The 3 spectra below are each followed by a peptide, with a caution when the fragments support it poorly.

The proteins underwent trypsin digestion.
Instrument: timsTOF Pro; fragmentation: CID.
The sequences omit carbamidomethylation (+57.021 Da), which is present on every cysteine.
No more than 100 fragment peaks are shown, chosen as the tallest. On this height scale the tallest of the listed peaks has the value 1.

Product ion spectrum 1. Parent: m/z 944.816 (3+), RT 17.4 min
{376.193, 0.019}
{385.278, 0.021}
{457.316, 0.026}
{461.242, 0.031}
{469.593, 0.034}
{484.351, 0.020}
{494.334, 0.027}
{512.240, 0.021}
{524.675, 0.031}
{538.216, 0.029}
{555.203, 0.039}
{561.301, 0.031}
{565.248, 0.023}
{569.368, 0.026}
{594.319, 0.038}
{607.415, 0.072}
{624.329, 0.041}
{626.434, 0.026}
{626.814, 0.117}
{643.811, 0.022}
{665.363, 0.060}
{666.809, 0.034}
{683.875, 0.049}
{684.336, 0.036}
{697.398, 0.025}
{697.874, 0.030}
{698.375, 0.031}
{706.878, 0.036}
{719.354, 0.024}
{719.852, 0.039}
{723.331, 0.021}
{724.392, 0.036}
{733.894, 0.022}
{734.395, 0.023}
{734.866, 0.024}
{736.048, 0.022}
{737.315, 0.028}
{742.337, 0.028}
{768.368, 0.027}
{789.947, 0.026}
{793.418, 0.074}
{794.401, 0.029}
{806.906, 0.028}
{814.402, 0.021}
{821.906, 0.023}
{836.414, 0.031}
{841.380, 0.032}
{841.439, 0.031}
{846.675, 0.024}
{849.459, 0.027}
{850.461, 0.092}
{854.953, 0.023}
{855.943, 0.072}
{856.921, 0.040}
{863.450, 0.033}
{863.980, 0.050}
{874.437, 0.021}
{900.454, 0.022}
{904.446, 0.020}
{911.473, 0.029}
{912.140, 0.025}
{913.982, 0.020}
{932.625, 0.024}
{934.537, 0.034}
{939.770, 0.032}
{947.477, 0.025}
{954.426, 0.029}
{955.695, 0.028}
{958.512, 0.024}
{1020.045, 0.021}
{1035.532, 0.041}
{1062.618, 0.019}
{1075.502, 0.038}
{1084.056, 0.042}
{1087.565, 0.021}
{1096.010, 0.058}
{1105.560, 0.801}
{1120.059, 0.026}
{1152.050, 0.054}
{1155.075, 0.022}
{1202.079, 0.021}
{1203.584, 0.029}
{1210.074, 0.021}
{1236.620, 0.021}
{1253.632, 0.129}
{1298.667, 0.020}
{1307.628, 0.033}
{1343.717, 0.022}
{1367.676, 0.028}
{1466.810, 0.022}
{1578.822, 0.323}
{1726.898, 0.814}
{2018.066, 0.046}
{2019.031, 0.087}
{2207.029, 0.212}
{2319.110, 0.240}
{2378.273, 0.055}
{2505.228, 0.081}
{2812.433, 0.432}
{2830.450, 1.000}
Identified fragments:
  594.319 y6
  665.363 y7 +A
  793.418 y8 +Q
  461.242 y9++ +Q
  1105.560 y11 +PS
  626.814 y12++ +F
  719.354 y14++ +AN
  856.921 y17++ +AGF
  1075.502 y21++
  2207.029 y22 +G
  1210.074 y24++ +VL
  1253.632 y25++ +S
  934.537 b9
  624.329 b13++
  697.874 b14++ +F
  1726.898 b17 +ANF
  1084.056 b21++
  1155.075 b23++ +AA
  904.446 y9-NH3
  1087.565 y11-H2O
  1152.050 y23-NH3++
  494.334 b5-H2O
  607.415 b6-H2O
  724.392 b15-H2O++
  854.953 b17-H2O++
  947.477 b19-NH3++
  1298.667 b26-H2O++
  698.375 b14++ M+1
  719.852 y14++ M+1
Candidates, best first:
1. VLLSVLGN[Deamidated]HQGAGFANFPSQQAASAFAK via the M+1 peak (moderate, 80%)

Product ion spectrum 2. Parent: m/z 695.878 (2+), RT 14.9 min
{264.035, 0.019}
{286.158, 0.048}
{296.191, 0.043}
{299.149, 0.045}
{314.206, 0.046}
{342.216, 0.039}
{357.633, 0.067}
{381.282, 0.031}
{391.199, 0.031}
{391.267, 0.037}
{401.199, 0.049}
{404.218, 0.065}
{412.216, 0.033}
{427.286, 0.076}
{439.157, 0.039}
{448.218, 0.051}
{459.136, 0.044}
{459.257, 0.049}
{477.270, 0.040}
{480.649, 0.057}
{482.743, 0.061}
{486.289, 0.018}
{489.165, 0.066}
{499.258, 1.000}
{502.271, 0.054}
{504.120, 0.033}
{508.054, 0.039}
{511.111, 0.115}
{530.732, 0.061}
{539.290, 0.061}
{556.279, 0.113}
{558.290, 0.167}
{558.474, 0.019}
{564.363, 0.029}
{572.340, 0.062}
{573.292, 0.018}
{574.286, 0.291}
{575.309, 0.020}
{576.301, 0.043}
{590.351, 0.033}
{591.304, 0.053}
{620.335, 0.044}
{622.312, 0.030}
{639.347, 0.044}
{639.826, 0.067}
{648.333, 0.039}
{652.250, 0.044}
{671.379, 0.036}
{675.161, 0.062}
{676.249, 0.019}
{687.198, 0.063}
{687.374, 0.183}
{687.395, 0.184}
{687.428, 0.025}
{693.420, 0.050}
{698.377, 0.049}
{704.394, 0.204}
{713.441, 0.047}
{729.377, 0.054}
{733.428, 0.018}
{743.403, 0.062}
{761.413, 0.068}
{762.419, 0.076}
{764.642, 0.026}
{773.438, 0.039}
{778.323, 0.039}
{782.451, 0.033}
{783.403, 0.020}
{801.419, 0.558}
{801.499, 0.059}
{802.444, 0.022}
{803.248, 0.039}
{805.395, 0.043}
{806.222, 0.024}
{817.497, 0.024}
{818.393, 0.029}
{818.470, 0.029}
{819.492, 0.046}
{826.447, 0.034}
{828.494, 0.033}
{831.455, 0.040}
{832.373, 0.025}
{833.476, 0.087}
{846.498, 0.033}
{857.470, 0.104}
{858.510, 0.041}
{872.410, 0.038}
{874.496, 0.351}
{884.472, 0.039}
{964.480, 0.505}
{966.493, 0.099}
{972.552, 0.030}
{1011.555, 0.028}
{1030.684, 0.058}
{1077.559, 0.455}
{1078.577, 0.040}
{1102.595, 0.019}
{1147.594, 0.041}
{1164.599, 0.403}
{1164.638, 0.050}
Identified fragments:
  404.218 y4
  574.286 y6 +GP[Oxidation]
  687.374 y7 +I
  801.419 y8 +N
  964.480 y9 +Y
  482.743 y9++
  1077.559 y10 +L
  539.290 y10++
  1164.599 y11 +S
  639.347 y12++ +I
  314.206 b3 +IIS
  427.286 b4 +L
  590.351 b5 +Y
  704.394 b6 +N
  874.496 b8 +IG
  499.258 y5-H2O
  556.279 y6-H2O
  783.403 y8-H2O
  296.191 b3-H2O
  572.340 b5-H2O
  857.470 b8-NH3
  846.498 a8
  448.218 int(YNIG)
  477.270 int(ISLY)
Candidates, best first:
1. IISLYNIGP[Oxidation]AASR (low, 40%)

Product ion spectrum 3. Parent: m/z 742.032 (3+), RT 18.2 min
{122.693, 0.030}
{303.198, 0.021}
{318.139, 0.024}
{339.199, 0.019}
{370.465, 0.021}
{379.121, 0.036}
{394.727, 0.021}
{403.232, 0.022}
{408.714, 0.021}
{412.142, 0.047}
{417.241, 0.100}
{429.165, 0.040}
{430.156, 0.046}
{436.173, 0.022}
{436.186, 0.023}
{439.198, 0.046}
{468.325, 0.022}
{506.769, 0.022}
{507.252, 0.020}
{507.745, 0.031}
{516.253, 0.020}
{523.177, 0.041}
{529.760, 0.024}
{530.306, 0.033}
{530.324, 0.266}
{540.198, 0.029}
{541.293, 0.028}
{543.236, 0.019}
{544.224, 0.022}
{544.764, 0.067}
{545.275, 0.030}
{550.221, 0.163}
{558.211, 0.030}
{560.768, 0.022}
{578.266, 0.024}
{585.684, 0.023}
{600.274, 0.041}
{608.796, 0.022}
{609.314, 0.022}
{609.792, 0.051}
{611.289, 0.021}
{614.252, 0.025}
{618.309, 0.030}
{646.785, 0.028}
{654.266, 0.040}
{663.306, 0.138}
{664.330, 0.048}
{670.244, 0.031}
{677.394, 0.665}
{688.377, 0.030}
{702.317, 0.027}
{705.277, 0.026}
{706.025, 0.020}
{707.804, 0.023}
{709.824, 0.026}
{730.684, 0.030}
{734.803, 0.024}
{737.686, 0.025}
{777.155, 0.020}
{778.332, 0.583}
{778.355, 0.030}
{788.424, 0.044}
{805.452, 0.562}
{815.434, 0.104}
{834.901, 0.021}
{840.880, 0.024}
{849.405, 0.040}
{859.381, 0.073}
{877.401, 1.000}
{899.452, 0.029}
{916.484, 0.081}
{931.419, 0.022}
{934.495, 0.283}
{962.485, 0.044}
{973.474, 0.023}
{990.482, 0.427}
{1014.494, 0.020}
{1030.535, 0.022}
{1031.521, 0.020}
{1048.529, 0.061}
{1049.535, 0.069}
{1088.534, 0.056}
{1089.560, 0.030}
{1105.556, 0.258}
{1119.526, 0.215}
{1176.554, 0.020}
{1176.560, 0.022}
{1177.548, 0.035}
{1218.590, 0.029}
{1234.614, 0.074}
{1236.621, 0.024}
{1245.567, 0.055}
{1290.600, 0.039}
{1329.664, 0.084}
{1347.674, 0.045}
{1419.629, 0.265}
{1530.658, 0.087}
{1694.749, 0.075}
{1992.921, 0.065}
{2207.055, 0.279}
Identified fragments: none
Candidates, best first: not identified